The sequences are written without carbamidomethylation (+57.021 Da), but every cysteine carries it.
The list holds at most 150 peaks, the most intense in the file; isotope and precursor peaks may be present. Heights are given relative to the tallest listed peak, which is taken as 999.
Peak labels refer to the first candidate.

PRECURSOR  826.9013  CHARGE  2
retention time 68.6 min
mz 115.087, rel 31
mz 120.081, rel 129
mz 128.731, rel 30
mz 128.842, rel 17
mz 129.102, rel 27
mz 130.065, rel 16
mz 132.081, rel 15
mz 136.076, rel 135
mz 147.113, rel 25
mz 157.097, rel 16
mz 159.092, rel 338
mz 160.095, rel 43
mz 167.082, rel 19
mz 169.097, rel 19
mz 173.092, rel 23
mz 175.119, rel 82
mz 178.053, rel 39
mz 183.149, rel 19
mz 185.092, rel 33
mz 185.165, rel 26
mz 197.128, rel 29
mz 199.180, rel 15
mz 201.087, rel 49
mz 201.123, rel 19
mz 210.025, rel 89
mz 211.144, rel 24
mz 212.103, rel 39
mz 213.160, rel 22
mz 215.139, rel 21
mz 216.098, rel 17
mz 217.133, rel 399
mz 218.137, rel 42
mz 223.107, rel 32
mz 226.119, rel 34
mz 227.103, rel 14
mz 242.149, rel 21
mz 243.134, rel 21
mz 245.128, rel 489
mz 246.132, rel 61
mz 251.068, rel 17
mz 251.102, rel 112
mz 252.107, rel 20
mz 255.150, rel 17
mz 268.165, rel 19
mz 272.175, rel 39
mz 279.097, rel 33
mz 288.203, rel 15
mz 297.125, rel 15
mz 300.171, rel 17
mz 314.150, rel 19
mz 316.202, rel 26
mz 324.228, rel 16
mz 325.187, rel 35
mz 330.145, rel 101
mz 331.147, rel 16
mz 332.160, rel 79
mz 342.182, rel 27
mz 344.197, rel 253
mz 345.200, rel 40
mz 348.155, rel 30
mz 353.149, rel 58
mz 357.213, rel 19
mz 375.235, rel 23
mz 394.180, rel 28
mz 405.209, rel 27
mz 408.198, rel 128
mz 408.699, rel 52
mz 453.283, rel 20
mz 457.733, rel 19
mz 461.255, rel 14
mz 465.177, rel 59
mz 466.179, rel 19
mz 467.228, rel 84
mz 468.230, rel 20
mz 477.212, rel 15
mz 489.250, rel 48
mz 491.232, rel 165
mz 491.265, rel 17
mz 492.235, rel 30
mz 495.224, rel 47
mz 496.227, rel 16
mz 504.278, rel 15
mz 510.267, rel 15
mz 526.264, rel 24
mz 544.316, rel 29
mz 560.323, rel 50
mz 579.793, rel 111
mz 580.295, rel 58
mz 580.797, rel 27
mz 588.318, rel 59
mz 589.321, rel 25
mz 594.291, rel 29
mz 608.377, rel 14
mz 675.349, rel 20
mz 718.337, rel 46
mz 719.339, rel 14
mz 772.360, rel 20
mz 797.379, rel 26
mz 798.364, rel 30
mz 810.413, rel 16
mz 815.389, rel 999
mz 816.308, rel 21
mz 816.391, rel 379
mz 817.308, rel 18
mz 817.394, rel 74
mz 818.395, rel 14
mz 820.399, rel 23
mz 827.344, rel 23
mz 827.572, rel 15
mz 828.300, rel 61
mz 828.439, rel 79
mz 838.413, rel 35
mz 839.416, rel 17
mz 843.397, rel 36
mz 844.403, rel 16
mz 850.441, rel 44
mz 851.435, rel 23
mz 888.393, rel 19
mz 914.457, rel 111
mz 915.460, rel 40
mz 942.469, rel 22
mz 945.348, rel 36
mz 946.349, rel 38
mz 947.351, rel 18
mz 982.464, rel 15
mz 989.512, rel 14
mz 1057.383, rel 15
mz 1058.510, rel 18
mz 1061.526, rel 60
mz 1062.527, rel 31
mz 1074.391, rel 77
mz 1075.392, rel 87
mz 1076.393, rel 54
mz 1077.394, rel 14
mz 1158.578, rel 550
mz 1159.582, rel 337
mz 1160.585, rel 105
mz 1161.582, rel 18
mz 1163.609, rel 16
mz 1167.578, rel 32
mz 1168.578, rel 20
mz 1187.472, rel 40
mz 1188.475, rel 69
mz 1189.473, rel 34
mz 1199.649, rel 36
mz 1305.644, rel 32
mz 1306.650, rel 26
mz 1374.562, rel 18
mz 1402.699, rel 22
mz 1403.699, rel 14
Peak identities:
175.119: y1 +R
405.209: y3 +TE
718.337: y6 +PSE
815.389: y7 +P
408.198: y7^2
914.457: y8 +V
457.733: y8^2
1061.526: y9 +F
1158.578: y10 +P
579.793: y10^2
1305.644: y11 +F
1402.699: y12 +P
251.102: b2 +YS
348.155: b3 +P
495.224: b4 +F
838.413: b7 +PFV
797.379: y7-H2O
798.364: y7-NH3
330.145: b3-H2O
477.212: b4-H2O
820.399: b7-H2O
223.107: a2
467.228: a4
810.413: a7
157.097: int. SP-CO
167.082: int. SP-H2O
185.092: int. SP
197.128: int. VP
217.133: int. PF-CO
245.128: int. PF
314.150: int. SPF-H2O
332.160: int. SPF
342.182: int. PFP
344.197: int. PFV
489.250: int. PFPF
491.265: int. FPFV
588.318: int. PFPFV
120.081: immonium F
136.076: immonium Y
218.137: int. PF-CO isotope
246.132: int. PF isotope
252.107: b2 isotope
331.147: b3-H2O isotope
345.200: int. PFV isotope
408.699: y7^2 isotope
468.230: a4 isotope
496.227: b4 isotope
580.295: y10^2 isotope
580.797: y10^2 2nd isotope
589.321: int. PFPFV isotope
719.339: y6 isotope
816.391: y7 isotope
817.394: y7 2nd isotope
818.395: y7 3rd isotope
839.416: b7 isotope
915.460: y8 isotope
1062.527: y9 isotope
1159.582: y10 isotope
1160.585: y10 2nd isotope
1161.582: y10 3rd isotope
1306.650: y11 isotope
1403.699: y12 isotope
Possible peptides:
1) YSPFPFVPPSETER - firm, 99%
Cleavages seen: 9 of 13 | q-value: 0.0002 | Organism: Porites lobata

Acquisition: The biological material was derived from Porites lobata. Conditions of this sample: material: coral fragment; extract: host S9 post-mitochondrial protein fraction, tryptic digest. Digestion of the proteins employed trypsin. Note that the data were acquired on Q Exactive with HCD fragmentation.